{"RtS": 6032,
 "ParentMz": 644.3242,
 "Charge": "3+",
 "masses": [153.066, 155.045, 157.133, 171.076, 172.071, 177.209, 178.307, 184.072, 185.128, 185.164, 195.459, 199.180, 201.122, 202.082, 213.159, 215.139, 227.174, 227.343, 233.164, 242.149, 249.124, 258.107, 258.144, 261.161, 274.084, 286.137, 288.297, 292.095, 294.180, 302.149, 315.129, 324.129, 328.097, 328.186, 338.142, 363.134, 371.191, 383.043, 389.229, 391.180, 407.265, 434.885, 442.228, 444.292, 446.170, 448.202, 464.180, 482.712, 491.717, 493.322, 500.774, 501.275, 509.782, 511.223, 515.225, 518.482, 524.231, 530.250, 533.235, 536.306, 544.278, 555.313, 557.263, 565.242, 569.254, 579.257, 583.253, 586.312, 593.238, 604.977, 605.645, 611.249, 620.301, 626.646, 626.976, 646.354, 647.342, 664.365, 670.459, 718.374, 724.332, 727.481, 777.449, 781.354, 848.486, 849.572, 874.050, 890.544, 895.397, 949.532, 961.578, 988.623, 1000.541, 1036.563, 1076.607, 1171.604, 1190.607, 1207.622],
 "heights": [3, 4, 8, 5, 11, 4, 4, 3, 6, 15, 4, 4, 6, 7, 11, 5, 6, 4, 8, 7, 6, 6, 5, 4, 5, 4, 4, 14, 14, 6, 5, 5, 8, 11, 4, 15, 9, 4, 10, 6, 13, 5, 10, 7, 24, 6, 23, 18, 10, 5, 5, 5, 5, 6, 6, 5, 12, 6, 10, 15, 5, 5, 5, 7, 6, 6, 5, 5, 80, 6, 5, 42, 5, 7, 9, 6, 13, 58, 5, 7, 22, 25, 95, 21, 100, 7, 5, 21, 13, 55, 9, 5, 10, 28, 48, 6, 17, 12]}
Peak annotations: 157.133 -> internal-AI-CO; 172.071 -> internal-GN; 184.072 -> internal-NS-H2O; 185.128 -> internal-AI; 202.082 -> internal-NS; 233.164 -> internal-FI-CO; 242.149 -> internal-IQ; 249.124 -> internal-TF; 258.107 -> internal-QE; 261.161 -> internal-FI; 274.084 -> b2-H2O; 292.095 -> b2; 294.180 -> y2; 363.134 -> b3; 371.191 -> internal-IQE; 389.229 -> y6++; 407.265 -> y3; 442.228 -> internal-AIQE; 446.170 -> b4-H2O; 464.180 -> b4; 509.782 -> y9-H2O++; 536.306 -> y4; 583.253 -> a5; 593.238 -> b5-H2O; 611.249 -> b5; 646.354 -> y5-H2O; 647.342 -> y5-NH3; 664.365 -> y5; 724.332 -> b6; 777.449 -> y6; 781.354 -> b7; 848.486 -> y7; 895.397 -> b8; 949.532 -> y8; 1036.563 -> y9; 1190.607 -> y11-NH3; 1207.622 -> y11
Candidate sequences:
* [+57.0215]-M[+15.9949]SATFIGNSTAIQELFK, 70%

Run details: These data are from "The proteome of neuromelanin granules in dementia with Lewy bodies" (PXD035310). Sample from Homo sapiens. Proteins were proteolysed with trypsin. Run on Orbitrap Fusion Lumos, fragmented with HCD.